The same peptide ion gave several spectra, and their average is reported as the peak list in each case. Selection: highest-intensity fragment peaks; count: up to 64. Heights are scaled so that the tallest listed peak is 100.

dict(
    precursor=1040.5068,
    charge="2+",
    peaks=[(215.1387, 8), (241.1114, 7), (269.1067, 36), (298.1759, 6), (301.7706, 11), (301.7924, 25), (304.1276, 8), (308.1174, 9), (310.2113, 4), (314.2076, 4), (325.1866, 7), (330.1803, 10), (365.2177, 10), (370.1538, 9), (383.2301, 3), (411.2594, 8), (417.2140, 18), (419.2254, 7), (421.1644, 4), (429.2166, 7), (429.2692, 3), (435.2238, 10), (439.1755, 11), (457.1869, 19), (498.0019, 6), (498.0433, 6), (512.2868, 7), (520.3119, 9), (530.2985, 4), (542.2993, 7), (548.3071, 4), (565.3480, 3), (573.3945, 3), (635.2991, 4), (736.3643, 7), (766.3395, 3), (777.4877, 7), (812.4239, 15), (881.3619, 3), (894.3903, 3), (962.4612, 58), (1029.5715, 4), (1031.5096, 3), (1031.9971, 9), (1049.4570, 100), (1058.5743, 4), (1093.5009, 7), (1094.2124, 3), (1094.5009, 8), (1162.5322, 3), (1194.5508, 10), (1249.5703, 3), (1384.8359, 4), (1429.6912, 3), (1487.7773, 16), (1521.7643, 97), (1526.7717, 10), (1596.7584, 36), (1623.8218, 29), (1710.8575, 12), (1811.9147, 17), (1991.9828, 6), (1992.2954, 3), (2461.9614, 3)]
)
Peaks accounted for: y11 at 1058.5743, y16 at 1526.7717, y17 at 1623.8218, y17++ at 812.4239, y18 at 1710.8575, y19 at 1811.9147, b2 at 269.1067, b3 at 370.1538, b4 at 457.1869, b4-H2O at 439.1755, a2 at 241.1114, parent-H2O++ at 1031.5096, parent-NH3++ at 1031.9971
ID: HMTSPPENGAGAALAMANALR, fairly high
Modifications: none
Chemical formula: C86H142N28O28S2
Monoisotopic mass: 2078.9990 Da
Explained intensity: 23%
From protein: 3-oxoacyl-[acyl-carrier-protein] synthase 2 (fabF, P0AAI5)
Organism: Escherichia coli
Stretches of unproven order: H1-M2, P6-A10, G11-R21

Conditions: The material is from Escherichia coli. Spectra were acquired by HCD fragmentation.